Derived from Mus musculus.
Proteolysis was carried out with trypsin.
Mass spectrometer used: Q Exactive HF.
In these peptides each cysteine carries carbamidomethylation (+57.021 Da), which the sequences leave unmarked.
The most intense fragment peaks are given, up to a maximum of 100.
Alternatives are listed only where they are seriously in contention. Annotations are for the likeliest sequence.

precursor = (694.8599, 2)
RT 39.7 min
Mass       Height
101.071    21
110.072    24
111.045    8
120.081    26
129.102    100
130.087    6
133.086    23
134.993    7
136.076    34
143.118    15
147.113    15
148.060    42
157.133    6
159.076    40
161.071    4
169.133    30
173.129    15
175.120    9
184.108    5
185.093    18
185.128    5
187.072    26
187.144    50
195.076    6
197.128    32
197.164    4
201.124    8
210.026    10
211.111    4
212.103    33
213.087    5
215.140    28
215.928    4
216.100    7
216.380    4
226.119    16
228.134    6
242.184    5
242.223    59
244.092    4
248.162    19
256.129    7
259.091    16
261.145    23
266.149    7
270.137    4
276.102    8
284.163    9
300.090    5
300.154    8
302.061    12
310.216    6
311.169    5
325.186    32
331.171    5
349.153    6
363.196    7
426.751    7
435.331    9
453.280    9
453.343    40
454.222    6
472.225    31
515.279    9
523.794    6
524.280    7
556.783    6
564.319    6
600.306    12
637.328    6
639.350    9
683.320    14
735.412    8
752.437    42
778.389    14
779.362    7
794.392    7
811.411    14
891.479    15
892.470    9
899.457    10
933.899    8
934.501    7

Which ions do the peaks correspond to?
| m/z | ion |
|---|---|
| 148.06 | y1 +E |
| 261.15 | y2 +L |
| 187.07 | b2 +DA |
| 300.15 | b3 +I |
| 639.35 | b6 +KPN |
| 752.44 | b7 +L |
| 899.46 | b8 +M[Oxidation] |
| 311.17 | b6-H2O++ |
| 735.41 | b7-NH3 |
| 159.08 | a2 |
| 101.07 | immonium Q |

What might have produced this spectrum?
- DAIKPNLM[Oxidation]QTLE [0.99]

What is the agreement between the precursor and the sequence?
From the calculated m/z, 694.8581, an error of +2.5 ppm follows.

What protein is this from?
C-1-tetrahydrofolate synthase, cytoplasmic (Mthfd1, Q922D8), residues 617 to 628; number of other genes with the same peptide: 1.

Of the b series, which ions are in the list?
b2, b3, b6, b7 and b8.